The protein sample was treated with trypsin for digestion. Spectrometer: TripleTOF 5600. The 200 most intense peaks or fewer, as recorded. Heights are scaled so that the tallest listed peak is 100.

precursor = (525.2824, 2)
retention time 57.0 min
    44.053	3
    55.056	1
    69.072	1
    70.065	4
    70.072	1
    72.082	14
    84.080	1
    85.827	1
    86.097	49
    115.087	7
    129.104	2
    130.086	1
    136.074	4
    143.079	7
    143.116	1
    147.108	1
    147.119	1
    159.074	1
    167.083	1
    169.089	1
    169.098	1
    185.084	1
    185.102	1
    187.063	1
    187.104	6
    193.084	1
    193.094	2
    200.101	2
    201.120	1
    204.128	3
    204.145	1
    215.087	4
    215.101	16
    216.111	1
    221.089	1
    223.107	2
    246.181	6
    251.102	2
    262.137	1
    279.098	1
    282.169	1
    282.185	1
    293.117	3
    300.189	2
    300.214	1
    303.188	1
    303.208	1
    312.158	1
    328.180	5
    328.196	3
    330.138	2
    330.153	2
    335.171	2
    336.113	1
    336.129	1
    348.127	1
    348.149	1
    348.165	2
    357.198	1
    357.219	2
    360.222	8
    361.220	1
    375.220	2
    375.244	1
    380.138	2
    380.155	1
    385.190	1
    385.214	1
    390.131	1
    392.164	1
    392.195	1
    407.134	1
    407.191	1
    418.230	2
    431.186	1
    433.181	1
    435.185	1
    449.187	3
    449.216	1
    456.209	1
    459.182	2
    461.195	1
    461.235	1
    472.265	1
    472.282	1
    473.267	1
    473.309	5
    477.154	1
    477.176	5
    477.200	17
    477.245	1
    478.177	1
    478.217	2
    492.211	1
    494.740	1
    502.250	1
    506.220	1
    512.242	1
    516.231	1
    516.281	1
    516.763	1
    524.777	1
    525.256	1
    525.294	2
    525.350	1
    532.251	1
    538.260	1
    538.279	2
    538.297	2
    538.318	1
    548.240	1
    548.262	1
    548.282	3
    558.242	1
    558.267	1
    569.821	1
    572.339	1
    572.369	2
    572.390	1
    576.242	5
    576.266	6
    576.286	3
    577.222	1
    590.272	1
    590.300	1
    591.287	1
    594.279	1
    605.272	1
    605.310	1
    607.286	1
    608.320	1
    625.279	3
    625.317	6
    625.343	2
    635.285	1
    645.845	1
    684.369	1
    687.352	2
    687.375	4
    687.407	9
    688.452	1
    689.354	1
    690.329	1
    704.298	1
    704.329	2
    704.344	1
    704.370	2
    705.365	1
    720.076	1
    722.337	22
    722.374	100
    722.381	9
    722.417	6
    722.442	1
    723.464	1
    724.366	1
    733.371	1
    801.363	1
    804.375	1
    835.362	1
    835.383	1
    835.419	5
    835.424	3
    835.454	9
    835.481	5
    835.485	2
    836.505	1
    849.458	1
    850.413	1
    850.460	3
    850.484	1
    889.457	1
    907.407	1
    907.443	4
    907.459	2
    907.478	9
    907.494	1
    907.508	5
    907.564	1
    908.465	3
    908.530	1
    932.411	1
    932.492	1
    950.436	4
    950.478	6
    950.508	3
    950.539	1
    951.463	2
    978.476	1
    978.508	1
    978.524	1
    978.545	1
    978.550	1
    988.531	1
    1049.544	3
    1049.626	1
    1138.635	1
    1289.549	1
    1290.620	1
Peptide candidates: {"AAGYDVIGVGK": "99%"}
Modifications: none | Error: -4.8 ppm | Source protein: Phosphopentomutase (deoB, A5VHR0) | Protein positions: 233-243
Annotated peaks: 86.097 immonium L/I, 72.082 immonium V, 907.478 y9, 687.407 y7, 360.222 y4, 115.087 a2, 143.079 b2, 187.104 y2-NH3, 473.309 y5, 136.074 immonium Y, 204.128 y2, 850.460 y8, 1049.544 precursor, 200.101 b3, 572.369 y6, 129.104 y1-H2O, 336.113 internal-GYD, 147.108 y1, 435.185 internal-GYDV, 303.208 y3, 978.508 y10, 84.080 immonium K-NH3, 690.329 b7, 516.281 precursor-H2O++, 130.086 y1-NH3, 889.457 y9-H2O, 516.763 precursor-NH3++, 361.220 y4 isotope
Likely also present: VDIPSYEVK/2 at m/z 525.28, with 215.101 b2, 246.181 y2, 328.180 b3, 375.220 y3, 538.279 y4, 625.317 y5, 722.374 y6, 804.375 b7, 835.454 y7, 950.478 y8